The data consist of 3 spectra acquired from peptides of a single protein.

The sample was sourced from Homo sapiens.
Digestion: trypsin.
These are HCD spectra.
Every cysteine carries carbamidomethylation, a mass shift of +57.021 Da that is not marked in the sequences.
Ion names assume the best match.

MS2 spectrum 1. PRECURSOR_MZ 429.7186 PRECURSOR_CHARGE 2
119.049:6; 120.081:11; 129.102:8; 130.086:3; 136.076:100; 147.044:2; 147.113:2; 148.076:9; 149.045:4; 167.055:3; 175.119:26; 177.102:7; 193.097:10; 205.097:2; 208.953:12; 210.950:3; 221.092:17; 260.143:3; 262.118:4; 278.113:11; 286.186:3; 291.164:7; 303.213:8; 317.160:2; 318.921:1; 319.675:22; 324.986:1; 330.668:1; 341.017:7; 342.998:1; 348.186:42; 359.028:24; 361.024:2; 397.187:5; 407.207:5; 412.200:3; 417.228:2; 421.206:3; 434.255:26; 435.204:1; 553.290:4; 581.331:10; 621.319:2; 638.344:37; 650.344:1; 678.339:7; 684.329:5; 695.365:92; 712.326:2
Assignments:
- y1, 175.119
- y2, 303.213
- y3, 434.255
- y4^2, 291.164
- y5, 638.344
- y5^2, 319.675
- y6, 695.365
- y6^2, 348.186
- b2, 221.092
- b3, 278.113
- y2-NH3, 286.186
- y3-NH3, 417.228
- y5-NH3, 621.319
- y6-NH3, 678.339
- a2, 193.097
- parent-NH3^2, 421.206
- GF-CO internal, 177.102
- GF internal, 205.097
- MK internal, 260.143
- GGF internal, 262.118
- Imm-F, 120.081
- Imm-Y, 136.076
Best match: YGGFMKR, probability 99%

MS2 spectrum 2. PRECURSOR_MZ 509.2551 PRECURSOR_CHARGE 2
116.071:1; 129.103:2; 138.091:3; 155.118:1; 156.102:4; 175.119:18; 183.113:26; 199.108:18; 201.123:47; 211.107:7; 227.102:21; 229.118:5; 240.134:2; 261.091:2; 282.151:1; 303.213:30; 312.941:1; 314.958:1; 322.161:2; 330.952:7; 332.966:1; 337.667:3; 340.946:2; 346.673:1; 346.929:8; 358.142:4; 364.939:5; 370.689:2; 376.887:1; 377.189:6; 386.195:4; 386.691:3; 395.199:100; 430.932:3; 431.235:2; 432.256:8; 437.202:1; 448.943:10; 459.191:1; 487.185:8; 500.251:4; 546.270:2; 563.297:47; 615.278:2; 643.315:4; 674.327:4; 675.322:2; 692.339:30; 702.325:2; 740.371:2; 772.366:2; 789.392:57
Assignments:
- y1, 175.119
- y2, 303.213
- y3, 432.256
- y4, 563.297
- y4^2, 282.151
- y5, 692.339
- y5^2, 346.673
- y6, 789.392
- y6^2, 395.199
- b2, 229.118
- y4-NH3, 546.270
- y5-H2O, 674.327
- y5-H2O^2, 337.667
- y6-NH3, 772.366
- y6-H2O^2, 386.195
- b2-H2O, 211.107
- b4-H2O, 437.202
- a2, 201.123
- parent-H2O^2, 500.251
- PE-CO internal, 199.108
- PE internal, 227.102
- EM internal, 261.091
- PEM internal, 358.142
- PEME internal, 487.185
- PEMEK internal, 615.278
Best match: EVPEMEKR, probability 99%

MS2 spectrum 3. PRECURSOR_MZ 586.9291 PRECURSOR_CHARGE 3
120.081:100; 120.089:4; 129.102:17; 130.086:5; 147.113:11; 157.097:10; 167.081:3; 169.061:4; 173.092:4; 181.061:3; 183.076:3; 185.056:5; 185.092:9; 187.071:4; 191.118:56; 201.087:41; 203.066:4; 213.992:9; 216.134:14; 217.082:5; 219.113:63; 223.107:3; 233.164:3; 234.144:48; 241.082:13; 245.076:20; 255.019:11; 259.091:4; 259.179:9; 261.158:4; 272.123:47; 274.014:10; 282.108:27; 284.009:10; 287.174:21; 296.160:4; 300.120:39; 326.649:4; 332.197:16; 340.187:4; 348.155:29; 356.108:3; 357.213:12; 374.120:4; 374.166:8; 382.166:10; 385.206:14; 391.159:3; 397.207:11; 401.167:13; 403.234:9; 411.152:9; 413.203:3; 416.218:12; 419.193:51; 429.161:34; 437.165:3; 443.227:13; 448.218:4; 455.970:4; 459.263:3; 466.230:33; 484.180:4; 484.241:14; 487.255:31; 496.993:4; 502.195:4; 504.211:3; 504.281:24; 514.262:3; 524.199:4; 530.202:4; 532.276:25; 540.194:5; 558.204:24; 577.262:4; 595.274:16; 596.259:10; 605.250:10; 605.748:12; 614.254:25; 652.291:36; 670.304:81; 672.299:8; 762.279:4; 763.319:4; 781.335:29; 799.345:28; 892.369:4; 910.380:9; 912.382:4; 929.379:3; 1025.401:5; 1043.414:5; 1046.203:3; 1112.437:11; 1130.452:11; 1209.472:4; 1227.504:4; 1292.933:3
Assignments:
- y1, 147.113
- y2, 234.144
- y3, 397.207
- y4, 484.241
- y6, 670.304
- y7, 799.345
- y9, 1043.414
- y10, 1130.452
- y11, 1227.504
- y11^2, 614.254
- b2, 219.113
- b3, 348.155
- b4, 419.193
- b5, 532.276
- y1-H2O, 129.102
- y1-NH3, 130.086
- y2-H2O, 216.134
- y4-H2O, 466.230
- y5-H2O, 595.274
- y5-NH3, 596.259
- y6-H2O, 652.291
- y6-H2O^2, 326.649
- y7-H2O, 781.335
- y8-H2O, 910.380
- y9-H2O, 1025.401
- y10-H2O, 1112.437
- y11-H2O^2, 605.250
- b5-H2O, 514.262
- a2, 191.118
- a5, 504.281
- PS-CO internal, 157.097
- PS-H2O internal, 167.081
- EG-H2O internal, 169.061
- AE-CO internal, 173.092
- AE-H2O internal, 183.076
- SD-H2O internal, 185.056
- PS internal, 185.092
- EG internal, 187.071
- AE internal, 201.087
- SD internal, 203.066
- ES internal, 217.082
- EE-H2O internal, 241.082
- DE internal, 245.076
- EE internal, 259.091
- AEA internal, 272.123
- PSD-H2O internal, 282.108
- PSD internal, 300.120
- DEE-H2O internal, 356.108
- DEE internal, 374.120
- AEAL internal, 385.206
- LPSD internal, 413.203
- PSDE internal, 429.161
- GESY internal, 437.165
- PSDEE internal, 558.204
- Imm-F, 120.081
- y11-H2O^2 isotope, 605.748
Best match: FAEALPSDEEGESYSK, probability 99%

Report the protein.
Proenkephalin-A (PENK, P01210).

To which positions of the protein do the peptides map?
YGGFMKR (100-106), FAEALPSDEEGESYSK (237-252), EVPEMEKR (253-260).

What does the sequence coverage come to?
31 of the 267 residues, or 12%.